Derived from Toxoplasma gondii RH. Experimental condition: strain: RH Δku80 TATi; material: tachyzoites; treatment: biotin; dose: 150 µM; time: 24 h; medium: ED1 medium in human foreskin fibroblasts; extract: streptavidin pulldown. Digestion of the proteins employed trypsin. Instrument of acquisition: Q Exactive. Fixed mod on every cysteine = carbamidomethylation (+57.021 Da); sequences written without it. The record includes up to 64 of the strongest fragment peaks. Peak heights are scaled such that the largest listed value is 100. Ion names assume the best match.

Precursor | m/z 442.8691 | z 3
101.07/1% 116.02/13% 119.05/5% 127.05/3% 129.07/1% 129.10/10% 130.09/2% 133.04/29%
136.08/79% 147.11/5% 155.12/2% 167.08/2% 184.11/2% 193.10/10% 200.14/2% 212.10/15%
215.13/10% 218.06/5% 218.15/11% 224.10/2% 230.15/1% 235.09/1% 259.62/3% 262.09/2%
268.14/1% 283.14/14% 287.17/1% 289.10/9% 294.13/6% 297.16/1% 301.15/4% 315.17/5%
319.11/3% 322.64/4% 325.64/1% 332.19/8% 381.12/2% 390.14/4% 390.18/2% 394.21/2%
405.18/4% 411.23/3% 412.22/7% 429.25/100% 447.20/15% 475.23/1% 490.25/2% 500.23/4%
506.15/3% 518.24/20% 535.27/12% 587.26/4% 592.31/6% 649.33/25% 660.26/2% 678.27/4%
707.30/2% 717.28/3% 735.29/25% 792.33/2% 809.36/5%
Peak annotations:
101.07  int GA-CO
129.07  int GA
129.10  y1-H2O
130.09  y1-NH3
133.04  C(cam) immonium
136.08  Y immonium
147.11  y1
184.11  int PN-CO
200.14  y2-H2O
212.10  int PN
215.13  y4++
218.06  int CG
218.15  y2
224.10  b4++
230.15  b2
259.62  b5++
262.09  int TC
283.14  int PNA
289.10  int CGA
315.17  y3-NH3
319.11  int TCG
332.19  y3
381.12  int CGY
390.18  b3
405.18  y7++
411.23  y4-H2O
412.22  y4-NH3
429.25  y4
447.20  b4
490.25  a5
500.23  b5-H2O
518.24  b5
592.31  y5
649.33  y6
660.26  b6-H2O
678.27  b6
707.30  a7
717.28  b7-H2O
735.29  b7
792.33  y7-NH3
809.36  y7
Interpretation: KTCGACGYPNAK
Estimated confidence: secure, 99%
Molecular formula: C54H87N17O18S2; Precursor error: -0.1 ppm; Intensity explained: 85%; Bond coverage: 10 of 11; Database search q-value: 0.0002; Species: Toxoplasma gondii; Observed mass: 1325.585 Da